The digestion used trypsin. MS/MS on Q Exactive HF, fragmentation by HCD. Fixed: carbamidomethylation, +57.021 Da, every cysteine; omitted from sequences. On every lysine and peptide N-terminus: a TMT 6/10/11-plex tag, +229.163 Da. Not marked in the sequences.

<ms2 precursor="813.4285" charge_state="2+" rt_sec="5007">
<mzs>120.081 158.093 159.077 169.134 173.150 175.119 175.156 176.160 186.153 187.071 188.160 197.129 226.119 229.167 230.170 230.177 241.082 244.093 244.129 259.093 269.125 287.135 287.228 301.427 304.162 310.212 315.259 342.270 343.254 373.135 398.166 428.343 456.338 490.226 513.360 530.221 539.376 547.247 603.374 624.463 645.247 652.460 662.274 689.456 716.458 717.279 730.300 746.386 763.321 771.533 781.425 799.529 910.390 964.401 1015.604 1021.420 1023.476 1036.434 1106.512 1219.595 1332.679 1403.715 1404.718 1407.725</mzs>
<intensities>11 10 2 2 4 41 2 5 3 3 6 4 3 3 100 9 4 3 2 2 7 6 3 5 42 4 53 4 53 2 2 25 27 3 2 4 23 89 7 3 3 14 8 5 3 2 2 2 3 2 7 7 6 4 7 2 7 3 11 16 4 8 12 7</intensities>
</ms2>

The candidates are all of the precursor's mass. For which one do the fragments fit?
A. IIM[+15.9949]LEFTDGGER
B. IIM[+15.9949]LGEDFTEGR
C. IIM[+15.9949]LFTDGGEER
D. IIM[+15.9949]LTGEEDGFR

C = IIM[+15.9949]LFTDGGEER. Ion types: b and y; matched: 8 for A, 7 for B, 12 for C and 7 for D.

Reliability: confident, 99%
Assigned peaks:
120.08,imm F
158.09,y1-NH3
159.08,int GE-CO
175.12,y1
187.07,int GE
230.17,cleaved tag
241.08,int EE-H2O
244.09,int GGE
259.09,int EE
287.14,y2-NH3
304.16,y2
315.26,a1
343.25,b1
373.14,int GGEE
428.34,a2
456.34,b2
490.23,y4
530.22,y5-NH3
539.38,b3-CH4SO
547.25,y5
603.37,b3
645.25,y6-NH3
652.46,b4-CH4SO
662.27,y6
716.46,b4
763.32,y7
781.43,p-CH4SO 2+
799.53,b5-CH4SO
910.39,y8
1015.60,b7-CH4SO
1023.48,y9
1106.51,y10-CH4SO
1219.60,y11-CH4SO